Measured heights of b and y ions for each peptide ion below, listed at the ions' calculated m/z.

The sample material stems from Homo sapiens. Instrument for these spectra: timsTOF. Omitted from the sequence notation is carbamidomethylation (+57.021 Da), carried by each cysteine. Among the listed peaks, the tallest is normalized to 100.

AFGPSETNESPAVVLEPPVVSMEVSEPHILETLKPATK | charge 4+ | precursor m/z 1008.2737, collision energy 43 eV
• 416.250 → 57.8 (y4)
• 544.345 → 42.8 (y5)
• 589.262 → 34.4 (b6)
• 674.403 → 33.3 (y12++)
• 690.309 → 53.9 (b7)
• 758.477 → 47.8 (y7)
• 831.975 → 63.9 (y15++)
• 887.520 → 48.9 (y8)
• 896.496 → 30.0 (y16++)
• 933.395 → 20.0 (b9)
• 1000.604 → 30.0 (y9)
• 1005.532 → 49.4 (y18++)
• 1020.427 → 19.5 (b10)
• 1055.067 → 52.2 (y19++)
• 1104.601 → 41.7 (y20++)
• 1117.480 → 20.0 (b11)
• 1153.127 → 53.9 (y21++)
• 1188.517 → 44.5 (b12)
• 1201.654 → 100.0 (y22++)
• 1266.175 → 33.3 (y23++)
• 1287.585 → 69.4 (b13)
• 1322.717 → 59.4 (y24++)
• 1386.654 → 30.0 (b14)
• 1499.738 → 25.0 (b15)
• 1628.780 → 19.5 (b16)

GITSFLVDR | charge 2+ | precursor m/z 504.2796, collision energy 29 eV
• 272.160 → 26.2 (b3)
• 290.146 → 24.3 (y2)
• 389.214 → 21.0 (y3)
• 502.298 → 61.8 (y4)
• 649.367 → 45.5 (y5)
• 736.399 → 14.5 (y6)
• 837.446 → 100.0 (y7)

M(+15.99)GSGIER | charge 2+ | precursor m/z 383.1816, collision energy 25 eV
• 304.162 → 91.7 (y2)
• 349.118 → 47.5 (b4)
• 474.267 → 100.0 (y4)
• 561.299 → 80.8 (y5)
• 618.321 → 90.8 (y6)

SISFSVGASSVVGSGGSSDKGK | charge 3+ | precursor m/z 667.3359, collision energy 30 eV
• 368.185 → 90.3 (y8++)
• 411.701 → 89.6 (y9++)
• 440.212 → 57.5 (y10++)
• 489.746 → 89.6 (y11++)
• 621.320 → 30.6 (y6)
• 626.312 → 100.0 (y14++)
• 822.395 → 62.7 (y9)
• 879.417 → 68.7 (y10)
• 978.485 → 35.8 (y11)
• 1178.605 → 32.8 (b13)

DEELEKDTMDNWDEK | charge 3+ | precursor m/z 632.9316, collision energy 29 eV
• 245.077 → 50.8 (b2)
• 276.155 → 21.9 (y2)
• 289.134 → 58.5 (y4++)
• 346.156 → 43.5 (y5++)
• 374.119 → 16.7 (b3)
• 391.182 → 32.9 (y3)
• 403.669 → 14.2 (y6++)
• 469.190 → 42.7 (y7++)
• 480.711 → 45.5 (b8++)
• 487.203 → 14.2 (b4)
• 519.714 → 38.2 (y8++)
• 577.262 → 39.8 (y4)
• 603.745 → 40.6 (b10++)
• 616.246 → 17.1 (b5)
• 641.274 → 52.1 (y10++)
• 691.305 → 47.6 (y5)
• 705.796 → 100.0 (y11++)
• 753.806 → 56.9 (b12++)
• 762.338 → 39.8 (y12++)
• 806.332 → 70.3 (y6)
• 826.859 → 68.7 (y13++)
• 859.368 → 24.4 (b7)
• 937.372 → 10.6 (y7)
• 960.416 → 29.3 (b8)
• 1038.420 → 29.7 (y8)
• 1091.456 → 28.9 (b9)
• 1153.447 → 12.2 (y9)
• 1281.542 → 25.2 (y10)

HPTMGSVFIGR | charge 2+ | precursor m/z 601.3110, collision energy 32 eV
• 235.119 → 73.3 (b2)
• 467.207 → 52.1 (b4)
• 492.293 → 55.2 (y4)
• 678.393 → 54.5 (y6)
• 710.329 → 78.8 (b7)
• 735.415 → 45.5 (y7)
• 866.455 → 97.6 (y8)
• 967.503 → 92.1 (y9)
• 970.482 → 85.4 (b9)
• 1027.503 → 30.9 (b10)
• 1064.556 → 100.0 (y10)

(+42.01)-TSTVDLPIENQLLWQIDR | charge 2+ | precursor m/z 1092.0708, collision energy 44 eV
• 290.146 → 48.2 (y2)
• 332.145 → 38.3 (b3)
• 403.230 → 25.5 (y3)
• 431.214 → 25.1 (b4)
• 531.289 → 100.0 (y4)
• 546.241 → 53.4 (b5)
• 659.325 → 33.5 (b6)
• 717.368 → 73.7 (y5)
• 756.377 → 12.7 (b7)
• 830.452 → 23.9 (y6)
• 869.461 → 23.9 (b8)
• 943.536 → 17.5 (y7)
• 1071.595 → 23.5 (y8)
• 1185.637 → 21.5 (y9)
• 1240.606 → 34.7 (b11)
• 1314.680 → 43.4 (y10)
• 1353.690 → 18.7 (b12)
• 1466.774 → 25.1 (b13)
• 1524.817 → 19.5 (y12)
• 1637.901 → 18.3 (y13)

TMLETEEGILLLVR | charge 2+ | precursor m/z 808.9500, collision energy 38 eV
• 233.095 → 28.5 (b2)
• 274.187 → 33.1 (y2)
• 346.180 → 86.8 (b3)
• 387.271 → 54.0 (y3)
• 475.222 → 55.6 (b4)
• 500.355 → 65.2 (y4)
• 576.270 → 18.5 (b5)
• 613.440 → 100.0 (y5)
• 705.312 → 36.7 (b6)
• 726.524 → 18.5 (y6)
• 783.545 → 34.4 (y7)
• 834.355 → 29.2 (b7)
• 891.376 → 40.1 (b8)
• 912.588 → 88.1 (y8)
• 1004.461 → 37.4 (b9)
• 1041.630 → 45.0 (y9)
• 1117.545 → 13.6 (b10)
• 1142.678 → 30.8 (y10)
• 1230.629 → 11.6 (b11)
• 1271.721 → 24.8 (y11)
• 1343.713 → 11.6 (b12)
• 1384.805 → 15.2 (y12)

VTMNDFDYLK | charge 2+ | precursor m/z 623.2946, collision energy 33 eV
• 423.260 → 50.0 (y3)
• 538.287 → 51.6 (y4)
• 561.234 → 26.9 (b5)
• 685.356 → 80.7 (y5)
• 800.383 → 43.6 (y6)
• 914.425 → 100.0 (y7)
• 1045.466 → 40.3 (y8)
• 1146.514 → 29.6 (y9)

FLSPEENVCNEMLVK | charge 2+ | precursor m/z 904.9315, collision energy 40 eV
• 246.181 → 66.2 (y2)
• 261.160 → 76.6 (b2)
• 348.192 → 100.0 (b3)
• 359.265 → 83.4 (y3)
• 490.306 → 57.9 (y4)
• 574.287 → 42.7 (b5)
• 619.348 → 45.5 (y5)
• 703.330 → 20.7 (b6)
• 733.391 → 31.0 (y6)
• 893.422 → 38.6 (y7)
• 916.441 → 39.3 (b8)
• 992.490 → 24.1 (y8)
• 1106.533 → 37.2 (y9)
• 1235.576 → 42.7 (y10)
• 1461.671 → 54.5 (y12)
• 1548.703 → 20.0 (y13)

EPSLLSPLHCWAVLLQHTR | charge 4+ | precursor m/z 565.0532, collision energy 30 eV
• 327.688 → 77.4 (y5++)
• 413.226 → 43.0 (y3)
• 541.284 → 100.0 (y4)
• 642.338 → 97.2 (y10++)
• 654.368 → 47.2 (y5)
• 767.452 → 64.8 (y6)
• 815.935 → 71.1 (y13++)
• 866.521 → 45.8 (y7)
• 915.993 → 42.3 (y15++)
• 937.558 → 27.5 (y8)

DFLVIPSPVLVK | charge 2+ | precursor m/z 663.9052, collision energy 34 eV
• 263.103 → 50.4 (b2)
• 359.265 → 18.5 (y3)
• 376.187 → 85.9 (b3)
• 475.255 → 39.5 (b4)
• 555.386 → 39.3 (y5)
• 588.339 → 30.6 (b5)
• 642.419 → 17.8 (y6)
• 739.471 → 100.0 (y7)
• 852.555 → 54.1 (y8)
• 951.624 → 30.4 (y9)
• 1064.708 → 20.5 (y10)